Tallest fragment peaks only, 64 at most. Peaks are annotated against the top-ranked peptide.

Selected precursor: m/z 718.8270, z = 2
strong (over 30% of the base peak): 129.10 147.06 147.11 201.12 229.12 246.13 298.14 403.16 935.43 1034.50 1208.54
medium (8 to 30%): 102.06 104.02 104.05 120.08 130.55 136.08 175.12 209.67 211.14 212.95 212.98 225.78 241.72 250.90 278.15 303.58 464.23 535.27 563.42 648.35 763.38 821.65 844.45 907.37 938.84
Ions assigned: y_8+ (935.43) | a_2+ (201.12) | b_2+ (229.12) | b_3+ (403.16) | y_1+ (147.11) | y_1-H2O+ (129.10) | y_9+ (1034.50) | y_10+ (1208.54) | y_2+ (278.15) | y_3+ (464.23) | imm. M (104.05) | y_4+ (535.27) | imm. E (102.06) | y_6+ (763.38) | y_5+ (648.35)
Candidate: VEC[Propionamide]VGDDIAWMK, high
Mods: propionamide on C3
Elemental formula: C62H97N15O20S2
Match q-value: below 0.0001
Organism: Bos taurus
Observed mass: 1435.639 Da

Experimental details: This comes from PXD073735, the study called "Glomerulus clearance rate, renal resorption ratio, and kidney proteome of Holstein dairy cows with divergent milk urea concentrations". The specimen is from Bos taurus. Peptides were produced with trypsin as the protease. Data acquired on Q Exactive HF.